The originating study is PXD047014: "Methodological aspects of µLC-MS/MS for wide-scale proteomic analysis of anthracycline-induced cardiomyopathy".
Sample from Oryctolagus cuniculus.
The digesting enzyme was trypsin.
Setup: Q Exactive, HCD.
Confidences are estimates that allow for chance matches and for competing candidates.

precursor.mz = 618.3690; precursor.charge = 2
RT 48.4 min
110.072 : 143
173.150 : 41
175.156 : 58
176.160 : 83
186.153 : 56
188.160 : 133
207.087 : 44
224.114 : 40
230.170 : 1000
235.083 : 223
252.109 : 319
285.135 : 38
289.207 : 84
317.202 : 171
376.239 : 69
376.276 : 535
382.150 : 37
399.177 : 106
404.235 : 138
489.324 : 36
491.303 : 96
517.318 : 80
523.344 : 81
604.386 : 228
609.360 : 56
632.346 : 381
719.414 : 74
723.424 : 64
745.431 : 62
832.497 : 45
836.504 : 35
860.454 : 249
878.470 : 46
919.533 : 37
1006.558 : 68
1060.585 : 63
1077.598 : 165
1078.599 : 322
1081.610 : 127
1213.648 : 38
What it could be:
1. [TMT6plex]-SSLDLDK[TMT6plex] | confident
Mass error: +4.8 ppm | Cleavages seen: 6 of 6 | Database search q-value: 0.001 | Measured neutral mass: 1234.723 Da
Peak identities: 230.170: cleaved tag; 376.276: y1; 632.346: b4; 860.454: b6; 604.386: y3; 317.202: b1; 404.235: b2; 491.303: y2; 289.207: a1; 517.318: b3; 719.414: y4; 376.239: a2; 745.431: b5; 609.360: precursor-H2O++; 832.497: y5; 919.533: y6; 489.324: a3